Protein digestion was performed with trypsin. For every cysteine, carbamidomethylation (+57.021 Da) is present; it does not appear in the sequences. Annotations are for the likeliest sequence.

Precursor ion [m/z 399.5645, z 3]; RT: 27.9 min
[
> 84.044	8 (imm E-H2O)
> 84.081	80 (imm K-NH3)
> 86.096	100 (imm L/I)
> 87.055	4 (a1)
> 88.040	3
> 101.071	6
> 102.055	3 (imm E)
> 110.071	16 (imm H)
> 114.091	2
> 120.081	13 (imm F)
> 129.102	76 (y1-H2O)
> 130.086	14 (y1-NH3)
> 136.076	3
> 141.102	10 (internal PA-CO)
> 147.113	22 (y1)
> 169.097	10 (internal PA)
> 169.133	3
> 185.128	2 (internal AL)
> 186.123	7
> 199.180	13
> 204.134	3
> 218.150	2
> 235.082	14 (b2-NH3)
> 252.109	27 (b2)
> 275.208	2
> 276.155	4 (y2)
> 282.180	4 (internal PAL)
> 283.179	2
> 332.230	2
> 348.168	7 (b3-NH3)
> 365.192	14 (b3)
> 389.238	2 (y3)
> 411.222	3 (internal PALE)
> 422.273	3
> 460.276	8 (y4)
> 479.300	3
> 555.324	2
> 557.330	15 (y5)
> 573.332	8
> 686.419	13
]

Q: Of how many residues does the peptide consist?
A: 10 residues long.

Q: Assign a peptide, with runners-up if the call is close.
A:
- NHIFKPALEK (almost certain, 99%)

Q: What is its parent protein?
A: Phosphoribosylamine--glycine ligase (purD, A0A7K1P0B8, Helicobacter pylori), residues 242 to 251.

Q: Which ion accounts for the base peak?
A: The peak at m/z 86.096 is imm L/I: the immonium ion of leucine or isoleucine.

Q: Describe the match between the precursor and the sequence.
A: Referenced to the computed m/z of 399.5644, the error is +0.3 ppm.